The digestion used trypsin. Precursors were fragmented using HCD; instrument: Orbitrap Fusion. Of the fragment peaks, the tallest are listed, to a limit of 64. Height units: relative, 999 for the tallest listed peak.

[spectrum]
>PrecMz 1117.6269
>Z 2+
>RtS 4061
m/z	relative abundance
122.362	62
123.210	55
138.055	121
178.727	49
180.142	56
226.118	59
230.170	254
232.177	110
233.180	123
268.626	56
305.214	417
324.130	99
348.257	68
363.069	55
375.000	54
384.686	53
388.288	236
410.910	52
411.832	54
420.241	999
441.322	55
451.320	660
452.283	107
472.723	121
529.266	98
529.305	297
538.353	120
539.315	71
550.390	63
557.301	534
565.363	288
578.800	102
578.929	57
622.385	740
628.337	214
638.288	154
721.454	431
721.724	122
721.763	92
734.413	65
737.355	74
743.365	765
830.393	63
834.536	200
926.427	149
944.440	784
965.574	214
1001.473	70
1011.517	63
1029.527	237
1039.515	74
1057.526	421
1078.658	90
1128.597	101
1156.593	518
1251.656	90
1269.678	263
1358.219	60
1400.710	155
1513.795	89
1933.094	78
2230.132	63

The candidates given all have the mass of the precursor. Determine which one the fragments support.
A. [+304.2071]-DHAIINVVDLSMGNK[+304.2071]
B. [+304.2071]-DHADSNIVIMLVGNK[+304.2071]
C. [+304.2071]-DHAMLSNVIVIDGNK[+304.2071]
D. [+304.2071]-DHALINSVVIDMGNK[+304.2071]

The answer is B. How many b and y ions match? 6 for A, 20 for B, 6 for C and 6 for D.

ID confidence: secure, 99%
Peak assignments: 305.214 cleaved tag; 324.130 int(HAD); 420.241 b1+; 451.320 y1+; 529.266 b7++; 529.305 a2+; 557.301 b2+; 565.363 y2+; 578.800 b8++; 622.385 y3+; 628.337 b3+; 721.454 y4+; 743.365 b4+; 830.393 b5+; 834.536 y5+; 926.427 b6-H2O+; 944.440 b6+; 965.574 y6+; 1029.527 a7+; 1039.515 b7-H2O+; 1057.526 b7+; 1078.658 y7+; 1128.597 a8+; 1156.593 b8+; 1251.656 b9-H2O+; 1269.678 b9+; 1400.710 b10+; 1513.795 b11+